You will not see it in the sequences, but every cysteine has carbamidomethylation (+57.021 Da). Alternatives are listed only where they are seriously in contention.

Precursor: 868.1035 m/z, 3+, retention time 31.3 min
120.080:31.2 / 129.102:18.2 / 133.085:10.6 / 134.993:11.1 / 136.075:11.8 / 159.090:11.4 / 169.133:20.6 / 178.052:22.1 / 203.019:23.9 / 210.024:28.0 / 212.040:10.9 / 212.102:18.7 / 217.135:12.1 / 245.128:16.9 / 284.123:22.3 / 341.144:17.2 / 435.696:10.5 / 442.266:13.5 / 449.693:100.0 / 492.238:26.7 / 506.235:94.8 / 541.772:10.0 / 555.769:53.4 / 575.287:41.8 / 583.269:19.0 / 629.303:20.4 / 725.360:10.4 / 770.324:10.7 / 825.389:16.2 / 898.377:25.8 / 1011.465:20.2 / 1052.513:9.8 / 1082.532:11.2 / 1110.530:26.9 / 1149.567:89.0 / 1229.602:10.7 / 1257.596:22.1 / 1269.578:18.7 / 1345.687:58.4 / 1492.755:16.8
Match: HDRTMEQIVFPVPNICEFLTR
Est. probability: 90%
Modifications: only the fixed ones
Bonds covered: 8 of 20
From protein: Inositol 1,4,5-trisphosphate-gated calcium channel ITPR2 (Itpr2, Q9Z329)
Precursor neutral mass: 2601.289 Da
Stretches of unproven order: H1-E6, P11-V12, N14-I15, C16-R21
Annotation: 120.080 is Imm-F; 212.102 is int(PN); 217.135 is int(FP-CO); 245.128 is int(FP); 449.693 is b7²⁺; 506.235 is b8²⁺; 555.769 is b9²⁺; 575.287 is y9²⁺; 629.303 is b10²⁺; 770.324 is b6; 825.389 is y6; 898.377 is b7; 1011.465 is b8; 1052.513 is y8; 1082.532 is a9; 1110.530 is b9; 1149.567 is y9; 1229.602 is a10; 1257.596 is b10; 1345.687 is y11; 1492.755 is y12

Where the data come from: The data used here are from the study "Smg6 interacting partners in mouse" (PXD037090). The sample derives from Mus musculus. Adult mouse testis lysate in nondenaturing buffer; IP with anti-SMG6, anti-SMG7 or rabbit IgG on Dynabeads Protein G; washed; nanoLC (C18, 30 min gradient) Orbitrap MS with HCD data-dependent acquisition. Sample details: material: testis lysate; treatment: immunoprecipitation with anti-SMG7. Digestion: trypsin. For these measurements the instrument was LTQ Orbitrap Elite and fragmentation was done by HCD.